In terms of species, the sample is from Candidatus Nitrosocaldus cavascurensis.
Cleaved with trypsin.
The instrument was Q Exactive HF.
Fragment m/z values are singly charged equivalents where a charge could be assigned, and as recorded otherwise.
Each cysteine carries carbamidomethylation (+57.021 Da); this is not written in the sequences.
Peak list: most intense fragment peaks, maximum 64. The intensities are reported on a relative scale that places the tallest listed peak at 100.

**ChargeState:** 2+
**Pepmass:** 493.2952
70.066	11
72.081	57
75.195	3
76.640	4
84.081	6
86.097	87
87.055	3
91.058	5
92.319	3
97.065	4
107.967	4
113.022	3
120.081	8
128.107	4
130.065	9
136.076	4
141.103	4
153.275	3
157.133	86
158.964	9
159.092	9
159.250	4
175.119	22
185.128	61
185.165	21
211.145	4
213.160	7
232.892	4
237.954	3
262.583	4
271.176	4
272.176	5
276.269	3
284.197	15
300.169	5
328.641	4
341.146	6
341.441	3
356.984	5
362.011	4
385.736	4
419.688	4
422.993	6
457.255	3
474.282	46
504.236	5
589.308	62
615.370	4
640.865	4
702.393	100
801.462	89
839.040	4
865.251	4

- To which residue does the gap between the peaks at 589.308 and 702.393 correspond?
  A gap of 113.085 fits leucine or isoleucine (L/I), residue mass 113.084.

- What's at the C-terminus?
  Arginine, written R.

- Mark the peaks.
  72.08 (V immonium); 86.10 (L/I immonium); 157.13 (a2); 159.09 (W immonium); 175.12 (y1); 185.13 (b2); 185.17 (internal LV-CO); 213.16 (internal LV); 271.18 (y2-NH3); 272.18 (internal WL-CO); 284.20 (b3); 300.17 (internal WL); 457.26 (y3-NH3); 474.28 (y3); 589.31 (y4); 702.39 (y5); 801.46 (y6)

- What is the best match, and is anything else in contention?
  ALVLDWLR
ID confidence: 0.99

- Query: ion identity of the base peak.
  The peak at m/z 702.393 belongs to y5, i.e. the last 5 residues (LDWLR), charge 1+.